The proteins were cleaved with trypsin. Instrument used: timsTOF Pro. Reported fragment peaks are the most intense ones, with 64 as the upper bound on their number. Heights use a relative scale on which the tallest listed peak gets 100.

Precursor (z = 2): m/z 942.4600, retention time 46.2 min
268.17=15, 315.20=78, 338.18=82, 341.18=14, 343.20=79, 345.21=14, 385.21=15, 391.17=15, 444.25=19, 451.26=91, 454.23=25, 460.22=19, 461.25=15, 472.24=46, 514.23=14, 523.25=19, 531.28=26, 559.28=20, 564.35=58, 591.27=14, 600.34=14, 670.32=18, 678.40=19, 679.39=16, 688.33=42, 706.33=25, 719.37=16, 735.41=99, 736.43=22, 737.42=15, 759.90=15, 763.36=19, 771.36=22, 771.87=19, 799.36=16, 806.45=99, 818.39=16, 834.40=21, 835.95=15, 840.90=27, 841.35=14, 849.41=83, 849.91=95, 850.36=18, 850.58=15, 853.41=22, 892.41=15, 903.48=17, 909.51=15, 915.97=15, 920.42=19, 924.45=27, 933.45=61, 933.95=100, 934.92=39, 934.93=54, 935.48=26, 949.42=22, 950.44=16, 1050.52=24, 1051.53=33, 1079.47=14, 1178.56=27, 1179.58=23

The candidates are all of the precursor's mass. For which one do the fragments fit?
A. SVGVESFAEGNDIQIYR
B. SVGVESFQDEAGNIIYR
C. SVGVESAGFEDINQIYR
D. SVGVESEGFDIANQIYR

B. In terms of matched b and y ions, the counts are 9 for A, 17 for B, 10 for C and 9 for D.

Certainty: 99%
Peak annotations: 315.20 (a4), 338.18 (y2), 343.20 (b4), 444.25 (a5), 451.26 (y3), 454.23 (b5-H2O), 472.24 (b5), 531.28 (a6), 559.28 (b6), 564.35 (y4), 678.40 (y5), 688.33 (b7-H2O), 706.33 (b7), 735.41 (y6), 771.36 (y13++), 806.45 (y7), 834.40 (b8), 840.90 (y15-NH3++), 849.41 (y15++), 849.91 (y15++ isotope), 933.45 (p-H2O++), 933.95 (p-NH3++), 935.48 (y8), 949.42 (b9), 1050.52 (y9), 1178.56 (y10)